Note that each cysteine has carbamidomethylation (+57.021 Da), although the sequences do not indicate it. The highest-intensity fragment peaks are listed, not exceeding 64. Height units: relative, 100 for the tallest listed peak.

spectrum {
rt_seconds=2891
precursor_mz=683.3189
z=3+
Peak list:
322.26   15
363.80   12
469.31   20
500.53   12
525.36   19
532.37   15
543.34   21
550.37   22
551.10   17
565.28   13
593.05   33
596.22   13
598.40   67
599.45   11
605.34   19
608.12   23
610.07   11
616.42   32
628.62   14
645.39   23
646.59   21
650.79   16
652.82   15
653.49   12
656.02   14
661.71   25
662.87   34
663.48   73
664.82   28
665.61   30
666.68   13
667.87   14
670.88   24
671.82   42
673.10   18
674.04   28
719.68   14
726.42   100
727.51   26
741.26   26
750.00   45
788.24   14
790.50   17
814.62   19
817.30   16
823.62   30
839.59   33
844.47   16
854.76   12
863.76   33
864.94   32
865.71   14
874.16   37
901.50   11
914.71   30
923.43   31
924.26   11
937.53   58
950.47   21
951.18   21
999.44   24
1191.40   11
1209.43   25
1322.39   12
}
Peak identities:
* 322.26 = y2 +FR
* 469.31 = y3 +M[Oxidation]
* 598.40 = y4 +E
* 726.42 = y5 +Q
* 363.80 = y5^2+
* 839.59 = y6 +I
* 999.44 = y7 +C
* 500.53 = y7^2+
* 551.10 = y8^2+ +T
* 608.12 = y9^2+ +N
* 664.82 = y10^2+ +N
* 750.00 = y12^2+ +IG
* 823.62 = y13^2+ +F
* 874.16 = y14^2+ +T
* 923.43 = y15^2+ +V
* 550.37 = b5
* 663.48 = b6 +I
* 525.36 = b10^2+
* 1209.43 = b11 +C
* 605.34 = b11^2+
* 790.50 = b14^2+ +IQE
* 863.76 = b15^2+ +M[Oxidation]
* 937.53 = b16^2+ +F
* 532.37 = b5-H2O
* 645.39 = b6-H2O
* 599.45 = y4 M+1
* 727.51 = y5 M+1
Proposed peptides:
1) MAVTFIGNNTCIQEM[Oxidation]FR (confident, 99%)
Molecular formula: C87H138N24O27S3 | Monoisotopic mass: 2046.9325 Da | Bond coverage: 15 of 16 | Source protein: Tubulin beta chain (TB927.1.2330, Q4GYY6)

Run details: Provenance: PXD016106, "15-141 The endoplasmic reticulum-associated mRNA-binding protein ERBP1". The material is from Trypanosoma brucei. Tandem affinity purification of TAP-ERBP1 (IgG sepharose, TEV cleavage, calmodulin column, EGTA elution) from bloodstream-form T. brucei; co-purifying proteins analysed by LC-MS on an LTQ Orbitrap; label-free quantification. Experimental condition: material: bloodstream-form cells, affinity-purified protein complexes; extract: tandem affinity purification eluate. Digestion: trypsin. Fragment spectra were generated by CID and measured on LTQ Orbitrap. Fragment tolerance: 0.5 m/z.